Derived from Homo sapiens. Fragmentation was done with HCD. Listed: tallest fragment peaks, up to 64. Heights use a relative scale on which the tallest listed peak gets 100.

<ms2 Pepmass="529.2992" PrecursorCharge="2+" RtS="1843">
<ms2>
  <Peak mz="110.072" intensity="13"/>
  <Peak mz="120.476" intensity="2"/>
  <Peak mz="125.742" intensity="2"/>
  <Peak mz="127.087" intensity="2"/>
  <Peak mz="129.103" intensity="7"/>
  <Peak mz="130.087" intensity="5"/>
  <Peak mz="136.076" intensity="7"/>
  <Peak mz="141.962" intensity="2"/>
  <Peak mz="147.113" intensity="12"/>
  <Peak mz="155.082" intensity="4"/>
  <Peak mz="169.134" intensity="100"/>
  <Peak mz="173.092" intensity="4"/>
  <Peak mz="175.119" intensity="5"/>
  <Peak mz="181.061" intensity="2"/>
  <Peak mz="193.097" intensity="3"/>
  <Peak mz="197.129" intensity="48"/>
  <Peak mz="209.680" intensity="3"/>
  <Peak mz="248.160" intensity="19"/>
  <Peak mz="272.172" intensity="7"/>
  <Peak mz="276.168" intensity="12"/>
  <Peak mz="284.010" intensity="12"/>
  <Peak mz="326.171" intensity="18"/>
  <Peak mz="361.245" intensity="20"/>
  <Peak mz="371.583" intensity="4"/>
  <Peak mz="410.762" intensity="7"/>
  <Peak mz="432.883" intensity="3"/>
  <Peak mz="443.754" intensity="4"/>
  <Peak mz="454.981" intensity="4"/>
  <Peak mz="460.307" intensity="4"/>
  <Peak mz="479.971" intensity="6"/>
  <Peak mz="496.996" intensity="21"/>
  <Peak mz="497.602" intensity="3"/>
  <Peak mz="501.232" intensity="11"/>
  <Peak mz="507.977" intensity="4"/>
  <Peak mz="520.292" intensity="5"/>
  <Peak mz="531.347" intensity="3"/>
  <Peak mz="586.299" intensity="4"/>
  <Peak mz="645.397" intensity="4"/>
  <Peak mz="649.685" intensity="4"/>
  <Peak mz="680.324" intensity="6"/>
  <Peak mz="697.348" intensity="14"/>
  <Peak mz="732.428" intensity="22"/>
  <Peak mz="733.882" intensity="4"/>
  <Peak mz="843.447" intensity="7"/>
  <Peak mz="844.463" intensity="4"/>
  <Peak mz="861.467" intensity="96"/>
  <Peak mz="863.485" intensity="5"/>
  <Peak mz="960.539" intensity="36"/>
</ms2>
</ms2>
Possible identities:
1) PVESNAVLTK, 99%
Monoisotopic mass: 1056.5815 Da
Error: +2.2 ppm
Cleavages seen: 9 of 9
Protein match: Cleavage stimulation factor subunit 3 (CSTF3, Q12996)
Location: 673-682
Neutral mass: 1056.584 Da
Stretches of unproven order: none
Peaks accounted for: [(147.113, "y1"), (248.160, "y2"), (361.245, "y3"), (460.307, "y4"), (531.347, "y5"), (645.397, "y6"), (732.428, "y7"), (861.467, "y8"), (960.539, "y9"), (197.129, "b2"), (326.171, "b3"), (697.348, "b7"), (129.103, "y1-H2O"), (130.087, "y1-NH3"), (843.447, "y8-H2O"), (680.324, "b7-NH3"), (169.134, "a2"), (520.292, "precursor-H2O^2+")]